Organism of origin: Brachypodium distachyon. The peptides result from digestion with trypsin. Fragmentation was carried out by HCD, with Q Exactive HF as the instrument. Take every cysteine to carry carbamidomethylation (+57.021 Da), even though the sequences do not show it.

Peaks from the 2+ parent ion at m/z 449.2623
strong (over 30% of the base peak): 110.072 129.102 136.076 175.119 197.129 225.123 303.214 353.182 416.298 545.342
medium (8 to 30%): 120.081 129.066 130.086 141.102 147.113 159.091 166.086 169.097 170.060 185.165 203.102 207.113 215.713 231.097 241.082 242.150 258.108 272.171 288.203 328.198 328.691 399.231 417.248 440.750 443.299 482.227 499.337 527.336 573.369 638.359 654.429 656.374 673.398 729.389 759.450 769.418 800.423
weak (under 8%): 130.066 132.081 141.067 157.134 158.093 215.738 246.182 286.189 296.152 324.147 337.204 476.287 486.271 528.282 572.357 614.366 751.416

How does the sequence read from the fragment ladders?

Precursor m/z 449.2623 at 2+ works out to 896.510 Da neutral mass.

y series, C-terminal end first, starting from the mass of water plus a proton (19.018):
y1 147.113: +128.095 = K
y2 303.214: +156.101 = R
y3 416.298: +113.084 = L/I
y4 545.342: +129.044 = E
y5 673.398: +128.056 = Q
Last y -> MH+ (whole peptide): 224.12 = a gap that this step does not resolve

Stepping through the b ions from the N-terminus, beginning from a proton (1.007):
b? 225.123: +224.116 = a gap that this step does not resolve
b? 353.182: +128.059 = Q
b? 482.227: +129.045 = E
b? 751.416: +269.189 = a gap that fits L/I + R (order open)
Last b -> MH+ - H2O (whole peptide): 128.09 = K

Together the steps give {224.116}QELRK, with each open stretch written as its mass. Each L may be isoleucine.

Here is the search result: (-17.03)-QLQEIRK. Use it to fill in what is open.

(-17.03)-QL accounts for the 224.116 gap (calc. 224.116).
Whole peptide: calculated 896.508 Da, measured 896.510.

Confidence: very high
Identified fragments: y1-H2O = 129.102, y1-NH3 = 130.086, y1 = 147.113, a2 = 197.129, b2-H2O = 207.113, b2 = 225.123, LQ internal = 242.150, QE internal = 258.108, y2-NH3 = 286.189, y2 = 303.214, y5-H2O^2 = 328.198, y5-NH3^2 = 328.691, y5^2 = 337.204, b3 = 353.182, y3 = 416.298, prec-NH3^2 = 440.750, b4 = 482.227, y4-H2O = 527.336, y4 = 545.342, y5-NH3 = 656.374, y5 = 673.398, b6 = 751.416